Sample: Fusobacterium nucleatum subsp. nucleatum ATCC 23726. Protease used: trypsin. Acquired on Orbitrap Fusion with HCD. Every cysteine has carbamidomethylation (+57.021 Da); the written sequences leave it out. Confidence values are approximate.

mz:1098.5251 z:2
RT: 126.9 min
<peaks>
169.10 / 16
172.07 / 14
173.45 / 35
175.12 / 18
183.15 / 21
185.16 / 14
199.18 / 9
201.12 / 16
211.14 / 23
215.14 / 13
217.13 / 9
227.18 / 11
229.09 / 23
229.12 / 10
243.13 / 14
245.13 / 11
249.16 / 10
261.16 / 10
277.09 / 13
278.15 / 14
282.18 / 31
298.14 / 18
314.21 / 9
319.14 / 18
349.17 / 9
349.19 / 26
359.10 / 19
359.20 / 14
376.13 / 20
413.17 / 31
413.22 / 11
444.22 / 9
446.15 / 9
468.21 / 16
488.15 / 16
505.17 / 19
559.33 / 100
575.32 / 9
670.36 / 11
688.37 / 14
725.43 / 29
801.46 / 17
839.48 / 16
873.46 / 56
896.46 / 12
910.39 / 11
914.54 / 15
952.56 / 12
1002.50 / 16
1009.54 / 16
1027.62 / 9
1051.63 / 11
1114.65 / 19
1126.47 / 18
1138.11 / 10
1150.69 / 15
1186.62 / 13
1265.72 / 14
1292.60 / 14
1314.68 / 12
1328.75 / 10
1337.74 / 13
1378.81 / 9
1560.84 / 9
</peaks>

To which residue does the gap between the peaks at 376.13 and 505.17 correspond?
The step is 129.04; glutamate (E) has residue mass 129.04 and matches it.

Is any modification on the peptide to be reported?
Yes, it carries oxidation on M3.

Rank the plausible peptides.
#1 NNM(+15.99)EMTMDVSLILEPIAMK - 0.99

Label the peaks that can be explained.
{"b2": 229.09, "y2": 278.15, "int PIA": 282.18, "int SLI": 314.21, "y3": 349.19, "b3-NH3": 359.10, "b3": 376.13, "int PIAM": 413.22, "b4-NH3": 488.15, "b4": 505.17, "y5": 559.33, "y6-H2O": 670.36, "y6": 688.37, "y7": 801.46, "y8": 914.54, "y9": 1027.62, "y10": 1114.65, "y12": 1328.75, "y14": 1560.84}

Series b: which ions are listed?
b2, b3 and b4.

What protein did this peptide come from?
Lipoprotein (HMPREF0397_0888, D5RCF3), residues 65 to 83.

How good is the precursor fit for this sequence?
Since the calculated m/z is 1098.5246, the error works out to +0.5 ppm.

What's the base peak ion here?
mz=559.33; ion=y5; description=the last 5 residues (PIAMK), charge 1+